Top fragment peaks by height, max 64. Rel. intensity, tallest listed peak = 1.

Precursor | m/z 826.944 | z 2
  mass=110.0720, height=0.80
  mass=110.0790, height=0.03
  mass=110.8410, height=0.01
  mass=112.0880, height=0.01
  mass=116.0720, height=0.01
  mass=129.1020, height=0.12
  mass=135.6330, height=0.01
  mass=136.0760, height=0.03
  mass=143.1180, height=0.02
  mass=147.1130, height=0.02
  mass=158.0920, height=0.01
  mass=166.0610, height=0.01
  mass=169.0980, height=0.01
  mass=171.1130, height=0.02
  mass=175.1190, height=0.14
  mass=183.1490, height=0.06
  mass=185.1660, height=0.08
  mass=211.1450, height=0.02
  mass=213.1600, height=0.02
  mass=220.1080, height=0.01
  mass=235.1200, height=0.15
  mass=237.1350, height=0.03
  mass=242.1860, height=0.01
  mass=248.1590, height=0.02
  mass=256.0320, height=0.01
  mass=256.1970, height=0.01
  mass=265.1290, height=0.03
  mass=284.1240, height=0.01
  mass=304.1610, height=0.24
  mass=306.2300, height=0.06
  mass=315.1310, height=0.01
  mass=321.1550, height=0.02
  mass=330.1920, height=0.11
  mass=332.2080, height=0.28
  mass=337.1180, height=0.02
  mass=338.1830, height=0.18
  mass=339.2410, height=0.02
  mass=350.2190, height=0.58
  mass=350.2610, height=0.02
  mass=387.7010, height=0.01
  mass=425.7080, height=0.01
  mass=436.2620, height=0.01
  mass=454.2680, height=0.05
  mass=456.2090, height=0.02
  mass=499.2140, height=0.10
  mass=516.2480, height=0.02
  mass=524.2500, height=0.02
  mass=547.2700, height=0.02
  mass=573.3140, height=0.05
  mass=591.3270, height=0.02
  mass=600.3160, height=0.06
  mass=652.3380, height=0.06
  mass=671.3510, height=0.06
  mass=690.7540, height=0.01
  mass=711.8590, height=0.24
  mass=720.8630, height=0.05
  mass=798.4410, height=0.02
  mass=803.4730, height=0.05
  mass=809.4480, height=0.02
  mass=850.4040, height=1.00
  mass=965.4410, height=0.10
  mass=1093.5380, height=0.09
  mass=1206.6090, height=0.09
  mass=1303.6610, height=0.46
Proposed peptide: LVHPLKDPQTGEYR
How sure: firm, 99%
Other candidates: none
Theoretical neutral mass: 1651.8682 Da
Explained intensity: 79%
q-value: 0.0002
Taxon: Neurospora crassa
Stretches of unproven order: L1-V2, P8-T10, G11-E12
Ion assignments: imm. H = 110.0720, imm. R-NH3 = 112.0880, imm. Y = 136.0760, y1-NH3 = 158.0920, y1 = 175.1190, internal PL-CO = 183.1490, a2 = 185.1660, internal PL = 211.1450, b2 = 213.1600, internal HP = 235.1200, internal VH = 237.1350, internal LK = 242.1860, y2-NH3 = 321.1550, b3-H2O = 332.2080, y2 = 338.1830, internal PLK = 339.2410, b3 = 350.2190, y7 2+ = 425.7080, internal PLKD = 454.2680, y4 = 524.2500, y9 2+ = 547.2700, y11 2+ = 652.3380, y12-H2O 2+ = 711.8590, y12 2+ = 720.8630, b7 = 803.4730, y7 = 850.4040, y8 = 965.4410, y9 = 1093.5380, y10 = 1206.6090, y11 = 1303.6610

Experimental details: The sample comes from Neurospora crassa. Enzymatic digestion was performed using trypsin. Acquired on Q Exactive.